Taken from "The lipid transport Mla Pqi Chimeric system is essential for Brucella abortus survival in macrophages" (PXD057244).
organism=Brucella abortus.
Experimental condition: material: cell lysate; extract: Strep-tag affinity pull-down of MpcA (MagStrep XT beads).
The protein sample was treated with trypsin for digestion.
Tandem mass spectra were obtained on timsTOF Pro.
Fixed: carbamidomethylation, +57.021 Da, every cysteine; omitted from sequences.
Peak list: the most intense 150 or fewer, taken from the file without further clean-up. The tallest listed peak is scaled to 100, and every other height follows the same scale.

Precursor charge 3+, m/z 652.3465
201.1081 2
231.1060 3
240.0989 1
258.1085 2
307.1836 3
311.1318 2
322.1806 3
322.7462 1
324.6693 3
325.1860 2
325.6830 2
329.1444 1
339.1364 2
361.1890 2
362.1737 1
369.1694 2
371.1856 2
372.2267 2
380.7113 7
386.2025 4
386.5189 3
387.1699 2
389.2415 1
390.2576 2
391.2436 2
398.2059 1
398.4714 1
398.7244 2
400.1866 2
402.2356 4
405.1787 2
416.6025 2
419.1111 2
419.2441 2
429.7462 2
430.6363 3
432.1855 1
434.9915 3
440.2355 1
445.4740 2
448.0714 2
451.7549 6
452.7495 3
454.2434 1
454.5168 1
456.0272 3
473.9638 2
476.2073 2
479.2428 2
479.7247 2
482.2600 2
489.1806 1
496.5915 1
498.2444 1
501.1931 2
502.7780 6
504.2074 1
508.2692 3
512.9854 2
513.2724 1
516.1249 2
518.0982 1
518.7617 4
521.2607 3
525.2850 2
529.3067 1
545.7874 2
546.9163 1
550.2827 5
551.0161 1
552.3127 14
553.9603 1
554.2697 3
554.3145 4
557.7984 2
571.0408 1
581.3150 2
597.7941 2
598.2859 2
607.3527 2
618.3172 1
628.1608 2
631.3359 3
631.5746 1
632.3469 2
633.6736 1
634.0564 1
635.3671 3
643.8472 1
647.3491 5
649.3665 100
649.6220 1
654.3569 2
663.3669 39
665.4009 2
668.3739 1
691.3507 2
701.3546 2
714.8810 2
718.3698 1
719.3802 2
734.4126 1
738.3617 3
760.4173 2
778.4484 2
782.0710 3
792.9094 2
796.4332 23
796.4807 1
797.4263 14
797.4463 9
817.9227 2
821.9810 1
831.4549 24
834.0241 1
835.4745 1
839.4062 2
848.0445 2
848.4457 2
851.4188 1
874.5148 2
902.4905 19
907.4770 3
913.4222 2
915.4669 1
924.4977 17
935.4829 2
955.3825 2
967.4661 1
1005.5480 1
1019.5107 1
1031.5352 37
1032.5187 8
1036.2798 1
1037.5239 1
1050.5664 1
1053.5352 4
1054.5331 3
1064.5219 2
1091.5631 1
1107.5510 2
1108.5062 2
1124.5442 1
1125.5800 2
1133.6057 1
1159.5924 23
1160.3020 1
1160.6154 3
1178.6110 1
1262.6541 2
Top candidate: AIHPMLPAAEQFPYTIR
Confidence: confident
Could also be: none close
Mods: none | Elemental formula: C91H139N23O23S | Theoretical neutral mass: 1954.0135 Da | Intensity explained: 60% | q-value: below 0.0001
Peaks accounted for: internal-EQ-18 (240.0989) | internal-EQ (258.1085) | y_5^2+ (325.1860) | internal-AEQ (329.1444) | internal-PYT (362.1737) | y_3-17 (372.2267) | b_7^2+ (380.7113) | a_4 (391.2436) | y_6^2+ (398.7244) | internal-EQF (405.1787) | b_4 (419.2441) | b_9^2+ (451.7549) | y_7-17^2+ (454.2434) | internal-IHPM (479.2428) | y_8-17^2+ (518.7617) | b_5 (550.2827) | y_4 (552.3127) | y_9-17^2+ (554.2697) | internal-PMLPAA (581.3150) | y_5-17 (632.3469) | a_6 (635.3671) | y_5 (649.3665) | b_6 (663.3669) | b_7 (760.4173) | y_6 (796.4332) | b_8 (831.4549) | b_9 (902.4905) | y_7-17 (907.4770) | y_7 (924.4977) | b_10 (1031.5352) | y_8 (1053.5352) | y_8 iso1 (1054.5331) | y_9-17 (1107.5510) | b_11 (1159.5924)